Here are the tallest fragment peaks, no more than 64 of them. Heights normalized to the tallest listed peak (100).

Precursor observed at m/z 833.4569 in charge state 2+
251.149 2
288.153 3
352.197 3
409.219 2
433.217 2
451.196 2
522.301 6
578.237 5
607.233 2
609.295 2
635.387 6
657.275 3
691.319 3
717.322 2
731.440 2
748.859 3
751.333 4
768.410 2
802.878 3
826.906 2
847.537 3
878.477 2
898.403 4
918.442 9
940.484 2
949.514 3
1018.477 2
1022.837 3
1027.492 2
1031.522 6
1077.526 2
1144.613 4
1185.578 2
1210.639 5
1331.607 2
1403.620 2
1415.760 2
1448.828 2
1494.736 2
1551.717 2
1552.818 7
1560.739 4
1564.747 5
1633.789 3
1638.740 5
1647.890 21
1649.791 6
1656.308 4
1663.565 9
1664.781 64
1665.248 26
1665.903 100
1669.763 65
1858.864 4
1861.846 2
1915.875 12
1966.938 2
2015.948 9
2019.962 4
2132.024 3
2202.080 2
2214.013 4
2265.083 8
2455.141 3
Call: LHTGLLLVQLC[Carbamidomethyl]GGER 90%
PTMs: carbamidomethylation on C11
Monoisotopic mass: 1664.9032 Da
Share of listed intensity explained: 33%
Protein: Dual E2 ubiquitin-conjugating enzyme/E3 ubiquitin-protein ligase BIRC6 (Birc6, O88738)
Protein positions: 2090-2104
Precursor neutral mass: 1664.899 Da
Residues whose order the peaks leave open: C11-R15
Annotated peaks: 251.149 b2 | 352.197 b3 | 409.219 b4 | 522.301 b5 | 578.237 y5 | 635.387 b6 | 691.319 y6 | 768.410 y14-NH3^2 | 847.537 b8 | 918.442 y8 | 1031.522 y9 | 1144.613 y10 | 1415.760 y13 | 1552.818 y14 | 1665.903 p

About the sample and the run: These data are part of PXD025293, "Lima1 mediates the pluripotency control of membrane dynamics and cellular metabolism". Material from Mus musculus was analysed. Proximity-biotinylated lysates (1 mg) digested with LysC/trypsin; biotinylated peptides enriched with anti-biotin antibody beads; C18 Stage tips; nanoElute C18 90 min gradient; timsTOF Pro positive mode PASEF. Proteolytic enzyme: trypsin. Data acquired on timsTOF Pro. Where isotope peaks gave a fragment's charge, it was converted to its singly charged m/z.